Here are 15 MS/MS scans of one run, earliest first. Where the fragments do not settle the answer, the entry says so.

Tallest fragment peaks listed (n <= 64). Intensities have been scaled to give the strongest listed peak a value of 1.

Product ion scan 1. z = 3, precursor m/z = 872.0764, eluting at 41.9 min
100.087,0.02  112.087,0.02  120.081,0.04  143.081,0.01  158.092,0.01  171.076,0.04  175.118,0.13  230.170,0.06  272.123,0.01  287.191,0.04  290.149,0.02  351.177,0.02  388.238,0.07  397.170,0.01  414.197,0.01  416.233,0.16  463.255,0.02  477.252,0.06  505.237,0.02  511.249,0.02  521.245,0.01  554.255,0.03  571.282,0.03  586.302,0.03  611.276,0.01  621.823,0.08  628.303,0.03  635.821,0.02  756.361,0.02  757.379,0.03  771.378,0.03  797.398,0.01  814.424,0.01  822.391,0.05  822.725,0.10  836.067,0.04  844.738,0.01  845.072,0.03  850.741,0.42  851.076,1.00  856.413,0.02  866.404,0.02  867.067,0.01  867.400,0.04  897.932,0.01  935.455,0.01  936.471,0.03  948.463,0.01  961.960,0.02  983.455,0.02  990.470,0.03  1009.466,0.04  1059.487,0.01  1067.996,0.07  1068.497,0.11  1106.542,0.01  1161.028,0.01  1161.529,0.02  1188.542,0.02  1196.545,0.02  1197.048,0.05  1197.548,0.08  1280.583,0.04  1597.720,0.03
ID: (+229.16)-GEP(+15.99)GPGGRP(+15.99)GFP(+15.99)GTP(+15.99)GM(+15.99)QGPP(+15.99)GER
Estimated confidence: medium, 65%
Matched peaks:
  175.118 y1
  571.282 y5
  628.303 y6
  756.361 y7
  287.191 b1
  416.233 b2
  586.302 b4
  797.398 b7
  477.252 b8++
  635.821 b11++
  771.378 b14++
  856.413 b16++
  158.092 y1-NH3
  554.255 y5-NH3
  611.276 y6-NH3
  1009.466 y10-CH4SO
  1280.583 y13-CH4SO
  1597.720 y16-CH4SO
  936.471 b8-NH3
  1106.542 b10-NH3
  388.238 a2
  850.741 parent-CH4SO+++
  866.404 parent-NH3+++
  272.123 int. P(+15.99)GT
  397.170 int. EP(+15.99)GP
  112.087 imm R-NH3
  120.081 imm F
  230.170 intact tag
  851.076 parent-CH4SO+++ M+1

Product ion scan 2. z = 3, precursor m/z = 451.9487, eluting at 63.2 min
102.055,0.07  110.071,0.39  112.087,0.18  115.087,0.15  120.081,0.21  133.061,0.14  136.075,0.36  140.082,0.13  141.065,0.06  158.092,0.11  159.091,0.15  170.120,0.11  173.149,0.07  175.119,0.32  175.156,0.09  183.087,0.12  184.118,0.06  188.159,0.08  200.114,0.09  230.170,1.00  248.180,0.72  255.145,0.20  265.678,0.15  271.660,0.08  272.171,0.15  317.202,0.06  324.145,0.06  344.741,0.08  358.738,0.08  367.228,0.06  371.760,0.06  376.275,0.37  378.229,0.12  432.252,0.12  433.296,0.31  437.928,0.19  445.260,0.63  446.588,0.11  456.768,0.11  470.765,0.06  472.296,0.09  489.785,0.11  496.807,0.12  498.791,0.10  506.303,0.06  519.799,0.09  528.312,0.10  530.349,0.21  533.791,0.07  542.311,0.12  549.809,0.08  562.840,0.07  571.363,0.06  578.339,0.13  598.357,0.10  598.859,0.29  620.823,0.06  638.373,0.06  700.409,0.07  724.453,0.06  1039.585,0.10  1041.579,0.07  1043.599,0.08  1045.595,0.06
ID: (+229.16)-SQPPLAPGK(+229.16) isolated at M+1
Estimated confidence: high, 99%
Matched peaks:
  376.275 y1
  433.296 y2
  530.349 y3
  265.678 y3++
  317.202 b1
  445.260 b2
  542.311 b3
  230.170 intact tag

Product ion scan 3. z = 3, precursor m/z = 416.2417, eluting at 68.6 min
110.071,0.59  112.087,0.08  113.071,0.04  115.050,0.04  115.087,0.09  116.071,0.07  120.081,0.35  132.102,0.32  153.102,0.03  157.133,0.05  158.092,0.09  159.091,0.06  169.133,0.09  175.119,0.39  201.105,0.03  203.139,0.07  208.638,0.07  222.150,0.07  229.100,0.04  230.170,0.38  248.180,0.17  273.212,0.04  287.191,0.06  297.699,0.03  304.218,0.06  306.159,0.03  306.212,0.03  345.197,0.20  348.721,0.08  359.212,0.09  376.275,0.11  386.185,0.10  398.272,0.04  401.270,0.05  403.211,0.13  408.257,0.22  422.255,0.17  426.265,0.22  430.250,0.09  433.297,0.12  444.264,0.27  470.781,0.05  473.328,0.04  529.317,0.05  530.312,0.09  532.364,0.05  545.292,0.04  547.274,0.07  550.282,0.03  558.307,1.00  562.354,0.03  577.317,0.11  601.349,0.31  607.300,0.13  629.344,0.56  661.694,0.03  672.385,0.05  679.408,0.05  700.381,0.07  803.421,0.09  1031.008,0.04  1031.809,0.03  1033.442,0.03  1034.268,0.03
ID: (+229.16)-GRPVGFPMR isolated at M+1
Estimated confidence: high, 99%
Matched peaks:
  175.119 y1
  306.159 y2
  403.211 y3
  550.282 y4
  607.300 y5
  803.421 y7
  287.191 b1
  222.150 b2++
  348.721 b5++
  422.255 b6++
  470.781 b7++
  158.092 y1-NH3
  386.185 y3-NH3
  426.265 b2-NH3
  679.408 b5-NH3
  112.087 imm R-NH3
  120.081 imm F
  230.170 intact tag

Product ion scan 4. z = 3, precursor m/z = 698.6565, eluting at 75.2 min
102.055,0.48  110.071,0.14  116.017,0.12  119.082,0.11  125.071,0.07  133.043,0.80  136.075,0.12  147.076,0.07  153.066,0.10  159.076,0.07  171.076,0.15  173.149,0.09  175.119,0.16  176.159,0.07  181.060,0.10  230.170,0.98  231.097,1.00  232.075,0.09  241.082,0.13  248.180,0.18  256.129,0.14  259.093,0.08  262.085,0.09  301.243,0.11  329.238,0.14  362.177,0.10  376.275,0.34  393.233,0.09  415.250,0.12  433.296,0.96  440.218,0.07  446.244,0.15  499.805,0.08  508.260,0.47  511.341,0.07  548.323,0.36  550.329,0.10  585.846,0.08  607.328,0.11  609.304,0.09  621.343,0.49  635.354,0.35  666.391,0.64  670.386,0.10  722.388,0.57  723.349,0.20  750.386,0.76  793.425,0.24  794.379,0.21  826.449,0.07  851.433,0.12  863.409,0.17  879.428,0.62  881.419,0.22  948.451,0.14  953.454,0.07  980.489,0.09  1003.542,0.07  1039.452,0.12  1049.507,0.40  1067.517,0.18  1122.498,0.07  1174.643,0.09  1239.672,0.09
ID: (+229.16)-YDLEEC(+57.02)TC(+57.02)ASSDGK(+229.16) isolated at M+1
Estimated confidence: high, 99%
Matched peaks:
  376.275 y1
  433.296 y2
  548.323 y3
  635.354 y4
  722.388 y5
  793.425 y6
  953.454 y7
  393.233 b1
  508.260 b2
  621.343 b3
  750.386 b4
  879.428 b5
  1039.452 b6
  1122.498 b7-H2O
  851.433 a5
  102.055 imm E
  133.043 imm C(cam)
  136.075 imm Y
  230.170 intact tag

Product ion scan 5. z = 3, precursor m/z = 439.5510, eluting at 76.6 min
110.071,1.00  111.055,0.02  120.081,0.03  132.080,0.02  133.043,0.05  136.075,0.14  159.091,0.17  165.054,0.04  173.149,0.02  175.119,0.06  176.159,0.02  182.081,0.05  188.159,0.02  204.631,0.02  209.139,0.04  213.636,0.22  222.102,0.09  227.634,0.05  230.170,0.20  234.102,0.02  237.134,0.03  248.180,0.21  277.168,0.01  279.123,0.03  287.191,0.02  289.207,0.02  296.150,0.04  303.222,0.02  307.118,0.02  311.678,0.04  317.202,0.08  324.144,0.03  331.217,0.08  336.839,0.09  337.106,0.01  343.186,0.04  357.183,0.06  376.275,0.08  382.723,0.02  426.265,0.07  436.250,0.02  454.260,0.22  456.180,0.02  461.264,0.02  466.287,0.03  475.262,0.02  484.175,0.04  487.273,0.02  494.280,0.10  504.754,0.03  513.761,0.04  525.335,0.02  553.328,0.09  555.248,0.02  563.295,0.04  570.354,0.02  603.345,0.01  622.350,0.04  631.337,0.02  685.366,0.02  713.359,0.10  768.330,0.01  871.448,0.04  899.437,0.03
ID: (+229.16)-SHVC(+57.02)WHVY
Estimated confidence: fairly high, 95%
Matched peaks:
  182.081 y1
  317.202 b1
  454.260 b2
  227.634 b2++
  553.328 b3
  277.168 b3++
  713.359 b4
  357.183 b4++
  899.437 b5
  436.250 b2-H2O
  289.207 a1
  426.265 a2
  525.335 a3
  685.366 a4
  871.448 a5
  209.139 int. HV-CO
  237.134 int. HV
  296.150 int. WH-CO
  324.144 int. WH
  484.175 int. C(+57.02)WH
  110.071 imm H
  133.043 imm C(cam)
  136.075 imm Y
  159.091 imm W
  230.170 intact tag

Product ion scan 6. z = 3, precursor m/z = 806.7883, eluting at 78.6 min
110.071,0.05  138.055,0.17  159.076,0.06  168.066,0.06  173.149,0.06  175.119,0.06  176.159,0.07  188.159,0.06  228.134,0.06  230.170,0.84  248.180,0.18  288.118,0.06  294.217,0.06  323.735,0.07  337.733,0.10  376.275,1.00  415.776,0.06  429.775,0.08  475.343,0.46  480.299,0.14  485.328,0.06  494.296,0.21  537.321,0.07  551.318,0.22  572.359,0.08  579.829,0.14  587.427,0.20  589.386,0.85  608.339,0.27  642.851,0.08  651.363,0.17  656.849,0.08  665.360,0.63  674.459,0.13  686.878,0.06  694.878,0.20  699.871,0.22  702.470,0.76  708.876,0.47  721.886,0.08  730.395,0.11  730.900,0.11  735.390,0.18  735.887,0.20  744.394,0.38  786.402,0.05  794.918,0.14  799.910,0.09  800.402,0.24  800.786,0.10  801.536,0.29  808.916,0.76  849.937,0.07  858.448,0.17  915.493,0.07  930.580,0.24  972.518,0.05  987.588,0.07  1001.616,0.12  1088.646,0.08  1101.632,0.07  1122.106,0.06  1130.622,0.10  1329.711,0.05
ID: (+229.16)-K(+229.16)SPSENGGNSAEVLNVK(+229.16) isolated at M+1
Estimated confidence: high, 99%
Matched peaks:
  376.275 y1
  475.343 y2
  589.386 y3
  702.470 y4
  801.536 y5
  930.580 y6
  1001.616 y7
  1088.646 y8
  587.427 b1
  294.217 b1++
  674.459 b2
  337.733 b2++
  429.775 b4++
  987.588 b5
  494.296 b5++
  1101.632 b6
  551.318 b6++
  579.829 b7++
  608.339 b8++
  1329.711 b9
  665.360 b9++
  708.876 b10++
  744.394 b11++
  808.916 b12++
  858.448 b13++
  572.359 y3-NH3
  656.849 b9-NH3++
  699.871 b10-H2O++
  735.390 b11-H2O++
  735.887 b11-NH3++
  799.910 b12-H2O++
  800.402 b12-NH3++
  849.937 b13-NH3++
  800.786 parent-NH3+++
  159.076 int. SA
  228.134 int. LN
  288.118 int. SAE
  230.170 intact tag

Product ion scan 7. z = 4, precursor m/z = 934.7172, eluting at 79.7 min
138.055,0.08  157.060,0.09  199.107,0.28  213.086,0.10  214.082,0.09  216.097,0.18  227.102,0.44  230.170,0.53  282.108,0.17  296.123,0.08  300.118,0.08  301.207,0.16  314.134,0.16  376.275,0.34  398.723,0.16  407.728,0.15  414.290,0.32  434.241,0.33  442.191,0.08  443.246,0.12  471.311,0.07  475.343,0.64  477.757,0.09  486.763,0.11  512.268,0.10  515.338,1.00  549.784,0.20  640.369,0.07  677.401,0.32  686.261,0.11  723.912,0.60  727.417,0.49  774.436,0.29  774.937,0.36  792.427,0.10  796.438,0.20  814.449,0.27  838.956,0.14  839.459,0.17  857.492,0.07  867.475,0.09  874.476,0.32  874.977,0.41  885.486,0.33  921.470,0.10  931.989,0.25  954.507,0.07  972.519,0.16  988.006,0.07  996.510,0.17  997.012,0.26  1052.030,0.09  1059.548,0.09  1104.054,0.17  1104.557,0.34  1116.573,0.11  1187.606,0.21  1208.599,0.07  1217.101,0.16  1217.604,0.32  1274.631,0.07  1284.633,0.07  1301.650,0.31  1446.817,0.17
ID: (+229.16)-ALTPDSASSGANPESQEDAETPAK(+229.16)EDSDVK(+229.16) isolated at M+2
Estimated confidence: high, 98%
Matched peaks:
  376.275 y1
  475.343 y2
  677.401 y4
  792.427 y5
  921.470 y6
  1446.817 y9
  723.912 y9++
  774.436 y10++
  838.956 y11++
  874.476 y12++
  931.989 y13++
  996.510 y14++
  1104.054 y16++
  1217.101 y18++
  301.207 b1
  414.290 b2
  515.338 b3
  727.417 b5
  814.449 b6
  885.486 b7
  972.519 b8
  1059.548 b9
  1116.573 b10
  1187.606 b11
  1301.650 b12
  1052.030 y15-NH3++
  1208.599 y18-NH3++
  796.438 b6-H2O
  867.475 b7-H2O
  954.507 b8-H2O
  1284.633 b12-NH3
  857.492 a7
  199.107 int. TP
  213.086 int. PD
  216.097 int. SQ
  227.102 int. PE
  282.108 int. PDS-H2O
  296.123 int. TPD-H2O
  300.118 int. PDS
  314.134 int. TPD
  442.191 int. PESQ
  686.261 int. PESQED
  230.170 intact tag
  774.937 y10++ M+1
  839.459 y11++ M+1
  874.977 y12++ M+1
  997.012 y14++ M+1
  1104.557 y16++ M+1
  1217.604 y18++ M+1

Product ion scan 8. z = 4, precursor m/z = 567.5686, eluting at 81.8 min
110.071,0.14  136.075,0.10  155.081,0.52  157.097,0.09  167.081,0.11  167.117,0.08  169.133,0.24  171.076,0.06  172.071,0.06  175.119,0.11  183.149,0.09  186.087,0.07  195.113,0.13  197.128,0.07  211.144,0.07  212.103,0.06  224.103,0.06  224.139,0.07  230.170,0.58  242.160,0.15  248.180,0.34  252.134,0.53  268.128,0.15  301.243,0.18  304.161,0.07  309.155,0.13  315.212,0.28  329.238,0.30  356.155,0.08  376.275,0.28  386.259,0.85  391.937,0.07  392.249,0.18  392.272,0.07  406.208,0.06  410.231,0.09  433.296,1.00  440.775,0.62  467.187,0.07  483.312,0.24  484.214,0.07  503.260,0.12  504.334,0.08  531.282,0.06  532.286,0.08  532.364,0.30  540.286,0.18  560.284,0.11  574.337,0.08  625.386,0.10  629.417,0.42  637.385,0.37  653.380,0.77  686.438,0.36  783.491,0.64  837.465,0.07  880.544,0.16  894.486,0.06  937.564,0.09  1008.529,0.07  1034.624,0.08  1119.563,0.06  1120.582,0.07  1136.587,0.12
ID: (+229.16)-VGPP(+15.99)GPSGNAGPPGPPGPVGK(+229.16)
Estimated confidence: medium, 65%
Matched peaks:
  376.275 y1
  433.296 y2
  532.364 y3
  629.417 y4
  315.212 y4++
  686.438 y5
  783.491 y6
  392.249 y6++
  880.544 y7
  440.775 y7++
  937.564 y8
  1034.624 y9
  329.238 b1
  386.259 b2
  483.312 b3
  653.380 b5
  837.465 b7
  894.486 b8
  1008.529 b9
  1136.587 b11
  1119.563 b11-NH3
  301.243 a1
  625.386 a5
  155.081 int. GP
  157.097 int. VG
  167.117 int. PP-CO
  169.133 int. PV-CO
  171.076 int. P(+15.99)G
  172.071 int. GN
  186.087 int. NA
  195.113 int. PP
  197.128 int. PV
  252.134 int. GPP
  268.128 int. GPP(+15.99)
  309.155 int. GPPG
  356.155 int. PSGN
  406.208 int. PGPPG
  484.214 int. PSGNAG
  503.260 int. PPGPPG
  230.170 intact tag

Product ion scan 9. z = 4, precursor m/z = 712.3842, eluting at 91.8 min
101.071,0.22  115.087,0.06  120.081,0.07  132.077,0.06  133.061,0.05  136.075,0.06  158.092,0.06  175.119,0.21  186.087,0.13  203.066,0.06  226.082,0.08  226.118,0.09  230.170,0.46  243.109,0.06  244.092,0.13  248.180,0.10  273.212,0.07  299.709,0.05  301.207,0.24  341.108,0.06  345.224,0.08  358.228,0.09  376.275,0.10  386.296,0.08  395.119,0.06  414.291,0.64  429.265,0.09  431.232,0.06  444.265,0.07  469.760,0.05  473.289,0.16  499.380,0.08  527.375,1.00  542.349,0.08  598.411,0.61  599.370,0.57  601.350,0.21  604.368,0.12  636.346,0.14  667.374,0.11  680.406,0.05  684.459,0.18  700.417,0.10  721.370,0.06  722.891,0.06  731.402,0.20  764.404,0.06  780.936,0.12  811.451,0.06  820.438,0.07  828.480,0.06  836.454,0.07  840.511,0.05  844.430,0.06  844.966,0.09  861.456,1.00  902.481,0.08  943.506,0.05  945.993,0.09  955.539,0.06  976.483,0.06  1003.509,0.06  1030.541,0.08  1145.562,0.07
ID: (+229.16)-ALLANQDSDQVQK(+229.16)DPQYQGLR isolated at M+1
Estimated confidence: high, 99%
Matched peaks:
  175.119 y1
  345.224 y3
  636.346 y5
  764.404 y6
  861.456 y7
  431.232 y7++
  976.483 y8
  667.374 y9++
  731.402 y10++
  780.936 y11++
  844.966 y12++
  902.481 y13++
  945.993 y14++
  1003.509 y15++
  301.207 b1
  414.291 b2
  527.375 b3
  598.411 b4
  840.511 b6
  955.539 b7
  158.092 y1-NH3
  844.430 y7-NH3
  722.891 y10-NH3++
  836.454 y12-NH3++
  273.212 a1
  386.296 a2
  499.380 a3
  186.087 int. AN
  203.066 int. DS
  226.118 int. PQ
  243.109 int. NQ
  244.092 int. QD
  473.289 int. K(+229.16)D
  601.350 int. QK(+229.16)D
  700.417 int. VQK(+229.16)D
  101.071 imm Q
  136.075 imm Y
  230.170 intact tag

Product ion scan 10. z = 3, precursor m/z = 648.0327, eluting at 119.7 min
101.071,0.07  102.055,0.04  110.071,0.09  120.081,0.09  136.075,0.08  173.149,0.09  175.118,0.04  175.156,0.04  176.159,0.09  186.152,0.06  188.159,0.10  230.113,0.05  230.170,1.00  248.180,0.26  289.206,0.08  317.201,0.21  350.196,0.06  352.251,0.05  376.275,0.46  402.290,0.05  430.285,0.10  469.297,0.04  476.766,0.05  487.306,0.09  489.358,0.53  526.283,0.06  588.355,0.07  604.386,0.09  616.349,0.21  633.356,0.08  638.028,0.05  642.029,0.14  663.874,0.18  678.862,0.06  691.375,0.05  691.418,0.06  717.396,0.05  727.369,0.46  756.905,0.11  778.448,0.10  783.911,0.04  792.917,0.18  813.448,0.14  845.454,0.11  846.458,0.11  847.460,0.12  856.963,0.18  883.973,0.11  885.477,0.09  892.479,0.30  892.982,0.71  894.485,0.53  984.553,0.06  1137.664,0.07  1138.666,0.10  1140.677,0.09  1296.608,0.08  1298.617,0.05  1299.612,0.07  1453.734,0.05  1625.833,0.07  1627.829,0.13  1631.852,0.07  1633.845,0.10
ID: none found

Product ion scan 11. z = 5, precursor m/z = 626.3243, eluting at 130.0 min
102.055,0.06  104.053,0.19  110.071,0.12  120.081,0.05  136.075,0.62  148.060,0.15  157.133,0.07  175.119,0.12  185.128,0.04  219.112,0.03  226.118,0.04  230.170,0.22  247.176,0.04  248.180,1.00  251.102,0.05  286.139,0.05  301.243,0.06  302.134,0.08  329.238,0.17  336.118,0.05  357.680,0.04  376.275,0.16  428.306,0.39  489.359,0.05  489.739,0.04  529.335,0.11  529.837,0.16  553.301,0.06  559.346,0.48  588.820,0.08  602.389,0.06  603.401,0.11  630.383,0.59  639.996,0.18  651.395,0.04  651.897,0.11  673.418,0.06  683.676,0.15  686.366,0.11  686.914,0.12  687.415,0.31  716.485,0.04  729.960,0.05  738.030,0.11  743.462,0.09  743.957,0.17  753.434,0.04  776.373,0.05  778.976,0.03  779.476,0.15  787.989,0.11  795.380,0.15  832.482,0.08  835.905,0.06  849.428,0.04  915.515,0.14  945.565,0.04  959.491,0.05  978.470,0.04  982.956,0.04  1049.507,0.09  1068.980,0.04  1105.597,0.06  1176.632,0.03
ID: (+229.16)-DK(+229.16)YRHPEC(+57.02)FVC(+57.02)ADC(+57.02)NLNLK(+229.16) isolated at M+1
Estimated confidence: medium, 70%
Matched peaks:
  376.275 y1
  489.359 y2
  603.401 y3
  716.485 y4
  1105.597 y7
  553.301 y7++
  1176.632 y8
  588.820 y8++
  102.055 imm E
  110.071 imm H
  120.081 imm F
  136.075 imm Y
  230.170 intact tag

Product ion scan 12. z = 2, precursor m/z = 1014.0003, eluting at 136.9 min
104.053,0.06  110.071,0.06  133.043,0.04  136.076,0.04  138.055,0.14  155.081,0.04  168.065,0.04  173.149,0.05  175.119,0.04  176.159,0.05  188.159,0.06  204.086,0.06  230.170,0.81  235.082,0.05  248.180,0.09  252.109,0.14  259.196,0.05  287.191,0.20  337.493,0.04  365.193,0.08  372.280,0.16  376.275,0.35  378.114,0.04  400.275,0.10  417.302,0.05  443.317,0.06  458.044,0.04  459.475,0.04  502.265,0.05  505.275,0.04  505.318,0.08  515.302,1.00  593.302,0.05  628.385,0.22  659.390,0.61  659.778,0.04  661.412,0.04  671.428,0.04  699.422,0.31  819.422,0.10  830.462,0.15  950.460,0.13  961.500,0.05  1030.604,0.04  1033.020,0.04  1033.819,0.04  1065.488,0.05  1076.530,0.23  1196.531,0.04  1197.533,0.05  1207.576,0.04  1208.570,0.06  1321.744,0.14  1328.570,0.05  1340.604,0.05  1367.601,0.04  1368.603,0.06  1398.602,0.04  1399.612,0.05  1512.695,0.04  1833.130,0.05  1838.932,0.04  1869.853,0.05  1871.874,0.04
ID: (+229.16)-GLDIAMMDMC(+57.02)PGEK(+229.16) isolated at M+1
Estimated confidence: high, 99%
Matched peaks:
  376.275 y1
  505.318 y2
  659.390 y4
  819.422 y5
  950.460 y6
  1065.488 y7
  1196.531 y8
  1398.602 y10
  287.191 b1
  400.275 b2
  515.302 b3
  628.385 b4
  699.422 b5
  830.462 b6
  961.500 b7
  1076.530 b8
  1207.576 b9
  1367.601 b10
  259.196 a1
  372.280 a2
  671.428 a5
  155.081 int. PG
  378.114 int. MMD
  104.053 imm M
  133.043 imm C(cam)
  230.170 intact tag
  1197.533 y8 M+1
  1208.570 b9 M+1
  1368.603 b10 M+1
  1399.612 y10 M+1

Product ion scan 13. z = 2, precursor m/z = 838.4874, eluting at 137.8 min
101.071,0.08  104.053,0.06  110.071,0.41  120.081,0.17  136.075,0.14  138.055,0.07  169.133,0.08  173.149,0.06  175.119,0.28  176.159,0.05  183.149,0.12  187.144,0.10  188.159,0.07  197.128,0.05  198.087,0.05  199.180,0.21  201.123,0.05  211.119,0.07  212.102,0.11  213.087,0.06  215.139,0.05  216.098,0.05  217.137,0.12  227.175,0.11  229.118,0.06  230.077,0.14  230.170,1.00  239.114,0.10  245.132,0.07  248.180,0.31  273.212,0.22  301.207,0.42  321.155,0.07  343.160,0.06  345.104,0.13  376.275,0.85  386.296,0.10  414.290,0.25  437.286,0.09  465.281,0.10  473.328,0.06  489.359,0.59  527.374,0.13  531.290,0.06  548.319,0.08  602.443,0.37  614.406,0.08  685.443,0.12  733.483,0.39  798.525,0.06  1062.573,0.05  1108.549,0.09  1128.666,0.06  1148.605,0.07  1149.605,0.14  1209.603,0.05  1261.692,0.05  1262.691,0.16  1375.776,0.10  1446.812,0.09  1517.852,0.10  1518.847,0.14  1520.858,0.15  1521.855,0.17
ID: (+229.16)-AILSALQSNPIYR isolated at M+1
Estimated confidence: low, 50%
Other possibilities: (+229.16)-AILSALQ(+0.98)SNPIYR, very low, 30%; (+229.16)-AILSALQSN(+0.98)PIYR, very low, 15%
Matched peaks, taking the likeliest candidate:
  175.119 y1
  548.319 y4
  531.290 y9++
  1148.605 y10
  1261.692 y11
  301.207 b1
  414.290 b2
  527.374 b3
  614.406 b4
  685.443 b5
  798.525 b6
  321.155 y2-NH3
  273.212 a1
  386.296 a2
  101.071 imm Q
  136.075 imm Y
  230.170 intact tag
  1149.605 y10 M+1
  1262.691 y11 M+1

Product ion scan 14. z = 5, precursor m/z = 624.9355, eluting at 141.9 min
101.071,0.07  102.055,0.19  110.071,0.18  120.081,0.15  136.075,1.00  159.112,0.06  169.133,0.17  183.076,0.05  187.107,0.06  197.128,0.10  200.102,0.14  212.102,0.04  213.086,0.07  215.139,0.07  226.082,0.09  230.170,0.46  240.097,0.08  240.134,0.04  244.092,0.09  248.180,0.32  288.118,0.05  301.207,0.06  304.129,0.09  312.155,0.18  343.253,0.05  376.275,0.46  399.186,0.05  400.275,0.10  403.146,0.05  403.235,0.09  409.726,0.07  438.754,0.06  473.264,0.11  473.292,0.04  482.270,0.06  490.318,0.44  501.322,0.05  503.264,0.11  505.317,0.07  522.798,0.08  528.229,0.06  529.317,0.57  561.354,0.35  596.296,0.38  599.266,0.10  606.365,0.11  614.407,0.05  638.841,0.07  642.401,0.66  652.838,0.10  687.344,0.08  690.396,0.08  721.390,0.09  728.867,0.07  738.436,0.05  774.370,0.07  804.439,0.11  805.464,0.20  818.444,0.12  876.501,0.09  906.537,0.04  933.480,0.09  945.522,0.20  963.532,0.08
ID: (+229.16)-AVEIYASVAQLTPVDSEALENEANK(+229.16) isolated at M+1
Estimated confidence: high, 98%
Matched peaks:
  376.275 y1
  490.318 y2
  561.354 y3
  690.396 y4
  804.439 y5
  933.480 y6
  301.207 b1
  400.275 b2
  529.317 b3
  642.401 b4
  805.464 b5
  876.501 b6
  963.532 b7
  473.292 y2-NH3
  945.522 b7-H2O
  501.322 a3
  614.407 a4
  159.112 int. SV-CO
  169.133 int. PV-CO
  187.107 int. SV
  197.128 int. PV
  200.102 int. AQ
  215.139 int. LT
  226.082 int. EN-H2O
  244.092 int. EN
  288.118 int. SEA
  312.155 int. PVD
  399.186 int. PVDS
  403.146 int. DSEA
  528.229 int. PVDSE
  599.266 int. PVDSEA
  101.071 imm Q
  102.055 imm E
  136.075 imm Y
  230.170 intact tag

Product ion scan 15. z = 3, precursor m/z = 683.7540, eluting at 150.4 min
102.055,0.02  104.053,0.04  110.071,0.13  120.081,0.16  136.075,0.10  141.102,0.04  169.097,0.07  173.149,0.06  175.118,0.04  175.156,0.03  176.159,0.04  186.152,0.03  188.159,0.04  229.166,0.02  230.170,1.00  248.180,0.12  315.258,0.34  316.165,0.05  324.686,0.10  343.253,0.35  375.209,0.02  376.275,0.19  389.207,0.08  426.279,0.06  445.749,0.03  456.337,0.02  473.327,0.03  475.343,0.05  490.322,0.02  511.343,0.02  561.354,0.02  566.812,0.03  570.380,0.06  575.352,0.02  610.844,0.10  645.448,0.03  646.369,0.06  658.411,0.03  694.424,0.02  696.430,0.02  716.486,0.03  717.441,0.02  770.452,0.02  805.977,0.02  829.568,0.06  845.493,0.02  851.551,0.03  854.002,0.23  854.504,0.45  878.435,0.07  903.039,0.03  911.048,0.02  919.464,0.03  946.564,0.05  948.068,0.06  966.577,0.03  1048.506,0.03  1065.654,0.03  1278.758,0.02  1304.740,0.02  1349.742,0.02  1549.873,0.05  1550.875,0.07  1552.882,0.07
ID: (+229.16)-IPAFLNVVDIAGLVK(+229.16) + a sodium ion in place of a proton (+21.982 Da) (site open)
Estimated confidence: fairly high, 90%
Matched peaks:
  376.275 y1
  475.343 y2
  645.448 y4
  716.486 y5
  829.568 y6
  966.577 y7
  1065.654 y8
  1278.758 y10
  696.430 y11++
  854.002 y14++
  343.253 b1
  511.343 b3
  658.411 b4
  845.493 y14-NH3++
  315.258 a1
  316.165 int. PAF
  120.081 imm F
  230.170 intact tag
  854.504 y14++ M+1

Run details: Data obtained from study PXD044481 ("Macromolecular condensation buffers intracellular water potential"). The specimen is from Mus musculus. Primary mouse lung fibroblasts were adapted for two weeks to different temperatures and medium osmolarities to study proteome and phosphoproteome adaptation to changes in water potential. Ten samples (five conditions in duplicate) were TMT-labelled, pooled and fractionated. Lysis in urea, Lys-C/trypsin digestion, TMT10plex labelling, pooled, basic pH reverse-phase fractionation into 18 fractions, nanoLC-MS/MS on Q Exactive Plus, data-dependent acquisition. Sample conditions: material: primary lung fibroblasts; tmt channels: control, hypoosmotic, hyperosmotic, low temperature, high temperature (duplicates) mixed in one run. Cleaved with trypsin. For these spectra the fragmentation method was HCD.